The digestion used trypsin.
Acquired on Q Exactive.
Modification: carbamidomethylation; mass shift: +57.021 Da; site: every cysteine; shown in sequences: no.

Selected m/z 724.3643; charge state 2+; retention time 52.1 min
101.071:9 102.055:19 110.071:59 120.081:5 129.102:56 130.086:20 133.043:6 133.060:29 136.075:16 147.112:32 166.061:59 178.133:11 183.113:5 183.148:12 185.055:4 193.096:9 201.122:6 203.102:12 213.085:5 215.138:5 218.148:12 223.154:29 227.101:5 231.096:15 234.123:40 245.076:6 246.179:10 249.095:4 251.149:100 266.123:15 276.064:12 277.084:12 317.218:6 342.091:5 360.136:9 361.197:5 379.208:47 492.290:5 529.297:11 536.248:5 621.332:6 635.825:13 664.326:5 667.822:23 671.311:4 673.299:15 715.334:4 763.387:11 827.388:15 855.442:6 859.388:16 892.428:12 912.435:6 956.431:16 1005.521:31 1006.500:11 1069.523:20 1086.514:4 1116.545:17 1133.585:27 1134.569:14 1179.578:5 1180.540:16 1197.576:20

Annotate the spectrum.
147.11 y1 | 246.18 y2 | 317.22 y3 | 664.33 y6 | 827.39 y7 | 956.43 y8 | 1069.52 y9 | 1197.58 y10 | 667.82 y11 2+ | 251.15 b2 | 379.21 b3 | 492.29 b4 | 621.33 b5 | 855.44 b7 | 129.10 y1-H2O | 130.09 y1-NH3 | 529.30 y5-CH4SO | 1005.52 y9-CH4SO | 1133.59 y10-CH4SO | 1179.58 y10-H2O | 1180.54 y10-NH3 | 635.83 y11-CH4SO 2+ | 361.20 b3-H2O | 223.15 a2 | 266.12 HQ internal | 277.08 M[+15.9949]E internal | 101.07 imm Q | 102.06 imm E | 110.07 imm H | 136.08 imm Y

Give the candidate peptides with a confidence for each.
IHQLEYAM[+15.9949]EAVK
Est. probability: 0.99

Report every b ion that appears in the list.
b2, b3, b4, b5 and b7.

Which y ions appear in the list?
y1, y2, y3, y6, y7, y8, y9, y10 and y11.